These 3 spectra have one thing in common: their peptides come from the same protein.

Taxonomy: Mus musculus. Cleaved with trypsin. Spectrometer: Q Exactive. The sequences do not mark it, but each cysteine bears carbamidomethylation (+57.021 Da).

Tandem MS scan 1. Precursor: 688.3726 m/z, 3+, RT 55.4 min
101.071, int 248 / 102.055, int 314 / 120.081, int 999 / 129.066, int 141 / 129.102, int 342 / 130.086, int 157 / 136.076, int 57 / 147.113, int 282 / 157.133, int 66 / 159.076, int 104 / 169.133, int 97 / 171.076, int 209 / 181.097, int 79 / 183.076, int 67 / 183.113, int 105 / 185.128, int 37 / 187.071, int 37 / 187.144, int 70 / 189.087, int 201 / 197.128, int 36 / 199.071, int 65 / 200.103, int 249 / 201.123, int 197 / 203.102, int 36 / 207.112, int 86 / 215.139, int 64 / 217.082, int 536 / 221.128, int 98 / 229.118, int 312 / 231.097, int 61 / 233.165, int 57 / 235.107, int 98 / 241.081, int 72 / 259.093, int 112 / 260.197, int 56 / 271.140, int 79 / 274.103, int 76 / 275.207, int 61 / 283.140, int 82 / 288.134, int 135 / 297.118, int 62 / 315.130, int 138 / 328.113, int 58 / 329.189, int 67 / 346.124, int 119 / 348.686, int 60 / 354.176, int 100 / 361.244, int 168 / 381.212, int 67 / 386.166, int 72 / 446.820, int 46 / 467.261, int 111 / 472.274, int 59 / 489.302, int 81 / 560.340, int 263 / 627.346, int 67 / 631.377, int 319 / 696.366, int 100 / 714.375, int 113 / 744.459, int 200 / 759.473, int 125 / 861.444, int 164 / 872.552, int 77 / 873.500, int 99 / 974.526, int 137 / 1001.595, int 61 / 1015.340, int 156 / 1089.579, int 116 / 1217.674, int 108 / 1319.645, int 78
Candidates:
  KLDAQASFLSEELAAQTIK: 99%
Labelled peaks: Imm-F 120.081, y1-H2O 129.102, y6 631.377, Imm-E 102.055, y1 147.113, y5 560.340, Imm-Q 101.071, y7 744.459, y3 361.244, b8 861.444, y1-NH3 130.086, DAQ internal 315.130, b9 974.526, SEE internal 346.124, y10 1089.579, b7 714.375, b7-H2O 696.366, y8 873.500, y4 489.302, AQA internal 271.140, b12 1319.645, DAQA internal 386.166, b6 627.346, b7-H2O 2+ 348.686, y4-NH3 472.274, SEE-H2O internal 328.113, y2 260.197

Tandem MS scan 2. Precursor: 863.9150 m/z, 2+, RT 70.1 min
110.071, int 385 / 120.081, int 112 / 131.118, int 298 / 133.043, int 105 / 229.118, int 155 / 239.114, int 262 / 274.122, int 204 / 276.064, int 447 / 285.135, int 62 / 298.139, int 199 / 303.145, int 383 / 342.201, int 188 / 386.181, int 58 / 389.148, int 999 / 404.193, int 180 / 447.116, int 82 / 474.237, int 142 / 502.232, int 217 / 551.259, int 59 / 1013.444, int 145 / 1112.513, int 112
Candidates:
  LCDLLVANNYFTHF: 99%
Labelled peaks: b3 389.148, CD internal 276.064, Imm-H 110.071, y2 303.145, TH internal 239.114, b4 502.232, b2 274.122, DLL internal 342.201, y3 404.193, DL internal 229.118, y8 1013.444, a4 474.237, y9 1112.513, Imm-F 120.081, Imm-C(cam) 133.043, y2-H2O 285.135, y4 551.259, y3-H2O 386.181

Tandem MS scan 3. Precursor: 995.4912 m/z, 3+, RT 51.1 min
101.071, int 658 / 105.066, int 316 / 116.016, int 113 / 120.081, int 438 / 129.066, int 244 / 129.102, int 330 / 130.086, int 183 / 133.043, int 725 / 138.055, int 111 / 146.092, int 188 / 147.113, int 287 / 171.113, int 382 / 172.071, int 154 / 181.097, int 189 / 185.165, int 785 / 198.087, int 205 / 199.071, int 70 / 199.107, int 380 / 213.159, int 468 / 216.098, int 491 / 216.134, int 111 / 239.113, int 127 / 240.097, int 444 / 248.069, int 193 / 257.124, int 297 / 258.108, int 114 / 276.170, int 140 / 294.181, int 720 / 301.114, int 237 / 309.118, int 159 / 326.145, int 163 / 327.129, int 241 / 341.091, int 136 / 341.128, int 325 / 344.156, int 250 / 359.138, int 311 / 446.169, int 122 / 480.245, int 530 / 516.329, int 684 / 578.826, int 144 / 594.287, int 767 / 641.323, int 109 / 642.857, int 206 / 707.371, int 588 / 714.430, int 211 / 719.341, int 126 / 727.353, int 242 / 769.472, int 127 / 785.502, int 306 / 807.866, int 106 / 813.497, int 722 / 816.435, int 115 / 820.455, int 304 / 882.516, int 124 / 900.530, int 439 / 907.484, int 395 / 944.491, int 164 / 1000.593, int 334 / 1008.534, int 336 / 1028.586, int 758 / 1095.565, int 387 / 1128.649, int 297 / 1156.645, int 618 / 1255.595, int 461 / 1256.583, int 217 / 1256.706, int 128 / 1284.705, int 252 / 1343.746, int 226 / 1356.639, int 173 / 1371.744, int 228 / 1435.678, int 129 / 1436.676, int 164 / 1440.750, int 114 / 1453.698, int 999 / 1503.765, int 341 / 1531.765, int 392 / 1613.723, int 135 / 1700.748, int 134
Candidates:
  VLFRPTVSQQQSCPTCSTSLLNGEFK: 99%
Labelled peaks: y13 1453.698, a2 185.165, y5 594.287, b9 1028.586, Imm-C(cam) 133.043, b7 813.497, y2 294.181, b4 516.329, Imm-Q 101.071, b10 1156.645, y6 707.371, y4 480.245, SQ internal 216.098, b2 213.159, y11 1255.595, b8 900.530, Imm-F 120.081, y8 907.484, b13 1531.765, y10 1095.565, PT-CO internal 171.113, PT internal 199.107, a13 1503.765, y9 1008.534, a9 1000.593, y1-H2O 129.102, CPT-H2O internal 341.128, CPT internal 359.138, a7 785.502, y7 820.455, QQ internal 257.124, a10 1128.649, y1 147.113, b11 1284.705, SQQ internal 344.156, y13 2+ 727.353, NGE internal 301.114, b12 1371.744, a12 1343.746, b6 714.430, b11 2+ 642.857, SQ-H2O internal 198.087, SC internal 248.069, PT-H2O internal 181.097, y1-NH3 130.086, y12 1356.639, y13-NH3 1436.676, SQQ-H2O internal 326.145, NG internal 172.071, b10 2+ 578.826, y2-H2O 276.170, y14 1613.723, y15 1700.748, y13-H2O 1435.678, a11 1256.706, b8-H2O 882.516, SCPT internal 446.169, PTVSQQ internal 641.323

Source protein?
Inter-alpha-trypsin inhibitor heavy chain H1 (Itih1, Q61702).

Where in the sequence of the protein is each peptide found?
KLDAQASFLSEELAAQTIK (201-219), VLFRPTVSQQQSCPTCSTSLLNGEFK (229-254), LCDLLVANNYFTHF (264-277).

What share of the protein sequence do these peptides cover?
The coverage comes to 59 of 907 residues, or 7%.